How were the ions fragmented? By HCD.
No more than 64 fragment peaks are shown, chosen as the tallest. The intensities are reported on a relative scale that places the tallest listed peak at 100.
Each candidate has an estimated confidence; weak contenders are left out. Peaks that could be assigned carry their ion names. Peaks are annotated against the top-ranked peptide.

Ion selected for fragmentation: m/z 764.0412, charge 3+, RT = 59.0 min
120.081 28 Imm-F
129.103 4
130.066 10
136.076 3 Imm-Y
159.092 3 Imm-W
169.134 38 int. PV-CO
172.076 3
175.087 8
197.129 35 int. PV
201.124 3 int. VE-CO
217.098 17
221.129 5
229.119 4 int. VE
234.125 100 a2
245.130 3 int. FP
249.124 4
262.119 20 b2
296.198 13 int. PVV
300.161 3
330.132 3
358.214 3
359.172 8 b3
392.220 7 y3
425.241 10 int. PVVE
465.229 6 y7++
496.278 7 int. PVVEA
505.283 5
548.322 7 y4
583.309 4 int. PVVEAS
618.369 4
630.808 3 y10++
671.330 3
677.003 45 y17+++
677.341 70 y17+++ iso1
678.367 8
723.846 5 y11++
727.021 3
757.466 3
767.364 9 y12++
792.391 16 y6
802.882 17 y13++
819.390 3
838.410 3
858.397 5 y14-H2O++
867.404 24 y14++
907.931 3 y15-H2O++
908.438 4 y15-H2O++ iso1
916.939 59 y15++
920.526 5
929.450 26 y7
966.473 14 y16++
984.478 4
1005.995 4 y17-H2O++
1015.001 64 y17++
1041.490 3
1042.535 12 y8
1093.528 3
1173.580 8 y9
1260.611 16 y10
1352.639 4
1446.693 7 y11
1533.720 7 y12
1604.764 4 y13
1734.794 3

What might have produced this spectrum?
NFPVVEASWSMLHDERPYL
Conf.: very high, 99%